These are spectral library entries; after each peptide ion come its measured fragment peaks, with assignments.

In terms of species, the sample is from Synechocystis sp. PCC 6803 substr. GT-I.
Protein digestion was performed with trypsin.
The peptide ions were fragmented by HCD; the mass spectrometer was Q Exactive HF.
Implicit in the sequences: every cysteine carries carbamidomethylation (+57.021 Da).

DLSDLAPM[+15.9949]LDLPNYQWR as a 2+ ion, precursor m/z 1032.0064
201.124=10% [a2]
229.119=20% [b2]
245.096=14%
300.156=11% [internal DLA]
302.134=10%
316.150=14% [b3]
373.172=15%
426.198=22%
431.178=22% [b4]
444.209=47%
448.256=100%
473.206=18% [internal PM[+15.9949]LD]
502.214=13%
539.282=15%
544.262=12% [b5]
557.293=40%
579.297=12%
615.298=12% [b6]
656.360=17%
707.355=32%
724.853=34% [y11++]
727.398=11%
822.381=15%
863.415=56% [y6]
879.403=37%
976.503=31% [y7]
994.429=28%
1014.636=11%
1022.632=10%
1023.128=14%
1091.528=19% [y8]
1095.478=53%
1204.613=11% [y9]
1208.563=22%
1336.624=10%
1384.702=59% [y11-CH4SO]
1407.658=28%
1448.700=76% [y11]
1506.731=20%
1519.735=15% [y12]
Chance of being right: 0.90

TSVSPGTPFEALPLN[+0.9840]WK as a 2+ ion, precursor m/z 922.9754
136.076=17%
155.082=13% [internal PG]
181.097=13%
183.149=14% [internal LP-CO]
187.108=31% [internal SV]
189.087=28% [b2]
211.144=30% [internal LP]
256.129=37% [internal PGT]
270.145=49% [b3-H2O]
288.155=19% [b3]
292.129=17%
333.192=87% [y2]
343.161=16% [internal SPGT]
357.177=24% [b4-H2O]
375.188=29% [b4]
445.208=16% [internal PFEA]
448.219=25% [y3]
558.292=22% [internal PFEAL]
608.325=16% [y10++]
612.298=18% [b7-H2O]
630.309=14% [b7]
649.843=17% [y11-H2O++]
657.372=16%
658.356=100% [y5]
735.886=39% [y13++]
771.446=13% [y6]
779.403=14% [y14++]
795.403=15%
813.415=22%
842.477=14% [y7]
883.455=23%
904.572=29%
971.522=12% [y8]
1138.579=31%
1214.671=12%
1215.643=98% [y10]
1231.574=46%
1373.714=14% [y12]
1470.765=62% [y13]
1558.804=12%
Chance of being right: 0.99

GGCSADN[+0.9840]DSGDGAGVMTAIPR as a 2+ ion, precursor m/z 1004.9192
175.119=19% [y1]
209.592=8%
209.605=5%
247.086=4% [a3]
253.093=5%
255.109=9%
255.145=5% [y2-NH3]
271.104=15%
272.172=100% [y2]
275.081=18% [b3]
290.146=4%
301.097=7%
324.129=6%
362.112=6% [b4]
385.256=23% [y3]
398.113=5%
433.150=8% [b5]
434.134=4% [internal CSAD]
456.293=15% [y4]
548.177=10% [b6]
557.341=27% [y5]
688.336=41%
688.385=23% [y6]
689.330=17%
760.218=5% [b8-H2O]
778.231=7% [b8]
787.448=7% [y7]
844.472=32% [y8]
915.509=8% [y9]
972.532=40% [y10]
1087.557=11% [y11]
1144.578=24% [y12]
1231.611=47% [y13]
1346.636=16% [y14]
1461.665=40% [y15]
1558.685=5% [y16-H2O]
1576.692=40% [y16]
1647.726=11% [y17]
1734.771=6% [y18]
1735.747=6%
Chance of being right: 0.99